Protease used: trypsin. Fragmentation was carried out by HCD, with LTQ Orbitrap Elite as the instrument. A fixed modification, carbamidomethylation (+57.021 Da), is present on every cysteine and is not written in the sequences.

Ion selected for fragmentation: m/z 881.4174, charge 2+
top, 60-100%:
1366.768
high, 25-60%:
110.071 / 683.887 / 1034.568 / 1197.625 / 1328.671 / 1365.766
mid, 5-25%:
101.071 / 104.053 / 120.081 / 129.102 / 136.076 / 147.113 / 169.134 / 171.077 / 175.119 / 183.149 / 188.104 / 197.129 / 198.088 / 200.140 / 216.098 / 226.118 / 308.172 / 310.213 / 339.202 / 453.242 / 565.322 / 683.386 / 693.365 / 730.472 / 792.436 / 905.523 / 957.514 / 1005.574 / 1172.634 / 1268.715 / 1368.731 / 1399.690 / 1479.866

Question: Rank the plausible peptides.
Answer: MSGSAMYELVQVGSFR
Est. probability: 99%
Next best: n/a

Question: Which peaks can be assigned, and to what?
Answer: y10 (1197.63), y11 (1328.67), y9 (1034.57), internal GSA (216.10), y1 (175.12), y7 (792.44), imm. Y (136.08), imm. F (120.08), y8 (905.52), y6 (693.37), y12 (1399.69), imm. Q (101.07), internal GSA-18 (198.09), imm. M (104.05)